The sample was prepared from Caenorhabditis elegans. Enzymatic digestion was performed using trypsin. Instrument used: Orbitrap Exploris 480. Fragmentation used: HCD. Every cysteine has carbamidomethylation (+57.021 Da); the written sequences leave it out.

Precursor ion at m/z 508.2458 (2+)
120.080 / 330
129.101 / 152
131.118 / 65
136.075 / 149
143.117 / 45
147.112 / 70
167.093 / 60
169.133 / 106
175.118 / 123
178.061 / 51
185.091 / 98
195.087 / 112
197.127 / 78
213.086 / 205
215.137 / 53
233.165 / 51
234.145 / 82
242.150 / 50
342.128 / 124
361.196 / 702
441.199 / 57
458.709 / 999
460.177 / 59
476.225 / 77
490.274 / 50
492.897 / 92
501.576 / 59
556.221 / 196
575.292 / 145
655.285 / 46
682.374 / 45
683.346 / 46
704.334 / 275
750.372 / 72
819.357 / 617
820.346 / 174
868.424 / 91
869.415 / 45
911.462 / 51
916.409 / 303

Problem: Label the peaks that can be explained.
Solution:
ion	m/z
y1	175.118
y2	361.196
y3	476.225
y4	575.292
y5	704.334
y6	819.357
y7	916.409
y7^2+	458.709
b2	197.127
b4	441.199
b6	655.285
a2	169.133
int. PD-CO	185.091
int. PD	213.086
int. PDE	342.128
int. PDEVD	556.221

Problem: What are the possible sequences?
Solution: VPDEVDWR
P(correct): 0.99

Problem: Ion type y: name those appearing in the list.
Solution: y1, y2, y3, y4, y5, y6 and y7.